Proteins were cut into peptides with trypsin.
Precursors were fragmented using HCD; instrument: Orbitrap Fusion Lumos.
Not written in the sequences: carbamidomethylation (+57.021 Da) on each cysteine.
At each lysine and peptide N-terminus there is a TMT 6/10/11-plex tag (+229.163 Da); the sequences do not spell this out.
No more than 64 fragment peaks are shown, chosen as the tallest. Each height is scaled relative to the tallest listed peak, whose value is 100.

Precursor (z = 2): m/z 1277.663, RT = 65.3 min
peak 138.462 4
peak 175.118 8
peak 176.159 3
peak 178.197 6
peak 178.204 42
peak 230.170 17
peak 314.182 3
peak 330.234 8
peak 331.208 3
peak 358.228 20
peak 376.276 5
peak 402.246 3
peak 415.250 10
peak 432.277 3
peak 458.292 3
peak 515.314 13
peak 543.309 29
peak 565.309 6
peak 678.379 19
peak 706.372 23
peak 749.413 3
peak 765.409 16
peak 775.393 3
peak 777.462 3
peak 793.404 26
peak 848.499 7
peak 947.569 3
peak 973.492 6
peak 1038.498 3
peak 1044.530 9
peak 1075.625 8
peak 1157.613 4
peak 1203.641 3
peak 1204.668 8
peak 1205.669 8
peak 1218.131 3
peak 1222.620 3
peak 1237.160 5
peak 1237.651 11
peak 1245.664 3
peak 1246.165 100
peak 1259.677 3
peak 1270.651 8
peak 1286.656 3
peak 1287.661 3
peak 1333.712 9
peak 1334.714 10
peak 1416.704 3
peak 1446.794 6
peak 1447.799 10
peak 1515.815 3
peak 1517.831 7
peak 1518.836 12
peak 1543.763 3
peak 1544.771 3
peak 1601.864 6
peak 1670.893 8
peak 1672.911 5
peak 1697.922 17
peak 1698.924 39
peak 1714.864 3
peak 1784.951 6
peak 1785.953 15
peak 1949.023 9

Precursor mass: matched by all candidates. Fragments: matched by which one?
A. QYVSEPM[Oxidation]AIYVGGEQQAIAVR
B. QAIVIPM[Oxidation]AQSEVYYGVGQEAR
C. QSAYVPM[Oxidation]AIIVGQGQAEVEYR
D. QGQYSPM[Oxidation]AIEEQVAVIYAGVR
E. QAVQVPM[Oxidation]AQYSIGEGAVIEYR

Best fit: D
Matching b and y ions: 2 for A, 2 for B, 2 for C, 17 for D and 2 for E.

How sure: confident, 99%
Fragment matches: 175.118 (y1); 230.170 (whole tag); 314.182 (y3-17); 330.234 (a1); 331.208 (y3); 358.228 (b1); 402.246 (y4); 415.250 (b2); 515.314 (a3); 543.309 (b3); 565.309 (y5); 678.379 (a4); 706.372 (b4); 765.409 (a5); 775.393 (b5-18); 777.462 (y7); 793.404 (b5); 848.499 (y8); 947.569 (y9); 973.492 (b7-64); 1044.530 (b8-64); 1075.625 (y10); 1157.613 (b9-64); 1204.668 (y11); 1205.669 (y11+i); 1245.664 (p-64(2+)); 1286.656 (b10-64); 1287.661 (b10-64+i); 1333.712 (y12); 1334.714 (y12+i); 1446.794 (y13); 1447.799 (y13+i); 1517.831 (y14); 1518.836 (y14+i); 1543.763 (b12-64); 1544.771 (b12-64+i); 1697.922 (y16-64); 1784.951 (y17-64)